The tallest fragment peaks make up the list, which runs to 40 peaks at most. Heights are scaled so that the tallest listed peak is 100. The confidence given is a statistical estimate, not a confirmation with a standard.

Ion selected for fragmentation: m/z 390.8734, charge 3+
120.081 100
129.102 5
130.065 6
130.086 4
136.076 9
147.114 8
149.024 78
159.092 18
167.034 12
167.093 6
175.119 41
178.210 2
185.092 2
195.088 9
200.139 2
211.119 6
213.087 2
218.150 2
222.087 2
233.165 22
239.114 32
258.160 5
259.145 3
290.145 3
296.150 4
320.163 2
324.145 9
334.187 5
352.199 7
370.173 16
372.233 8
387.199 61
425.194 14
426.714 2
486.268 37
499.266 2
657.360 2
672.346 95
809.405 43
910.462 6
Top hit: FLTHWVPDR
Posterior probability: 0.99
Molecular formula: C56H79N15O13; Error: +0.2 ppm; Explained intensity: 76%; Bond coverage: 7 of 8; Observed mass: 1169.598 Da
Peak labels: 175.119 is y1+ +R, 290.145 is y2+ +D, 387.199 is y3+ +P, 486.268 is y4+ +V, 672.346 is y5+ +W, 809.405 is y6+ +H, 910.462 is y7+ +T, 499.266 is b4+, 370.173 is y3-NH3+, 233.165 is a2+, 185.092 is int. PD-CO, 211.119 is int. TH-CO, 213.087 is int. PD, 239.114 is int. TH, 296.150 is int. HW-CO, 324.145 is int. HW, 334.187 is int. LTH-H2O, 352.199 is int. LTH, 425.194 is int. THW, 120.081 is F immonium, 159.092 is W immonium

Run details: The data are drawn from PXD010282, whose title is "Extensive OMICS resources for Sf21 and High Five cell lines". The study's record names Spodoptera frugiperda and Trichoplusia ni. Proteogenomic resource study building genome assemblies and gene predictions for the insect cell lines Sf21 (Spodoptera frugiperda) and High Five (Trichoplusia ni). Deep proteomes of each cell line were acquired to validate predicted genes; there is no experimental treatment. Sample conditions: strain: High Five; material: cells; extract: tryptic peptides, high pH reversed-phase prefractionated; method: MaxQuant Andromeda peak list, HCD FTMS. The peptides result from digestion with trypsin. Peaks come from MaxQuant's processed lists, in which most multiply charged fragments are given as 1+.